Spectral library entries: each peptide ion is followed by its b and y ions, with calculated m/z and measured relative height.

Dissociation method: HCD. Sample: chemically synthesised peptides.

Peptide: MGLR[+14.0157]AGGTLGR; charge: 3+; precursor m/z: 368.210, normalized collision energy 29
* 175.119  5 y1
* 189.069  1 b2
* 232.140  5 y2
* 345.224  4 y3
* 401.238  3 y8++
* 446.272  1 y4
* 457.780  10 y9++
* 486.291  100 y10++
* 503.294  2 y5
* 560.315  6 y6
* 631.352  10 y7

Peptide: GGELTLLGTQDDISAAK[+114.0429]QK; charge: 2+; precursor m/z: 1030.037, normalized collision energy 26
* 244.093  6 b3
* 275.171  6 y2
* 357.177  8 b4
* 458.225  13 b5
* 517.309  12 y3
* 571.309  30 b6
* 588.346  10 y4
* 659.383  9 y5
* 684.393  24 b7
* 741.414  6 b8
* 744.886  5 y13++
* 746.416  21 y6
* 801.428  9 y14++
* 842.462  3 b9
* 851.952  8 y15++
* 859.500  9 y7
* 908.494  5 y16++
* 970.520  3 b10
* 973.015  5 y17++
* 974.527  6 y8
* 1085.547  3 b11
* 1089.553  16 y9
* 1200.574  7 b12
* 1217.612  14 y10
* 1313.658  3 b13
* 1318.660  20 y11
* 1375.681  100 y12
* 1471.728  2 b15
* 1488.765  38 y13
* 1601.849  10 y14
* 1702.897  4 y15
* 1784.902  3 b17

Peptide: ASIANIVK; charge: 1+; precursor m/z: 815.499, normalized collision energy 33
* 147.113  16 y1
* 159.076  3 b2
* 246.181  29 y2
* 272.160  41 b3
* 343.198  49 b4
* 359.265  39 y3
* 457.241  100 b5
* 473.308  47 y4
* 544.345  42 y5
* 570.325  91 b6
* 657.429  12 y6
* 669.393  13 b7
* 744.461  6 y7

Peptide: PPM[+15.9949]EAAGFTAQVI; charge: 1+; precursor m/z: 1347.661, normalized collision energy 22
* 342.148  5 b3
* 471.191  11 b4
* 542.228  18 b5
* 613.265  20 b6
* 817.355  31 b8
* 877.478  6 y9
* 918.403  11 b9
* 989.440  27 b10
* 1117.498  37 b11
* 1153.556  19 y11
* 1216.567  100 b12

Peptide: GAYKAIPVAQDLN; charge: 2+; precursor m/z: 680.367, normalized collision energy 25
* 133.061  16 y1
* 246.145  13 y2
* 292.129  2 b3
* 351.203  2 b7++
* 361.172  6 y3
* 400.737  2 b8++
* 420.224  4 b4
* 436.255  6 b9++
* 489.230  8 y4
* 491.261  18 b5
* 500.285  4 b10++
* 557.798  20 b11++
* 560.267  9 y5
* 604.345  100 b6
* 614.340  4 b12++
* 616.338  2 y11++
* 659.336  1 y6
* 701.398  2 b7
* 756.389  58 y7
* 800.466  28 b8
* 869.473  2 y8
* 871.504  18 b9
* 999.562  9 b10
* 1114.589  25 b11
* 1227.673  5 b12

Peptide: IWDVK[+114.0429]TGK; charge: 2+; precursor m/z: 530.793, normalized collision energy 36
* 147.113  9 y1
* 204.134  9 y2
* 300.171  15 b2
* 305.182  37 y3
* 415.198  11 b3
* 474.251  2 y7++
* 547.320  44 y4
* 646.388  35 y5
* 761.415  100 y6
* 947.495  50 y7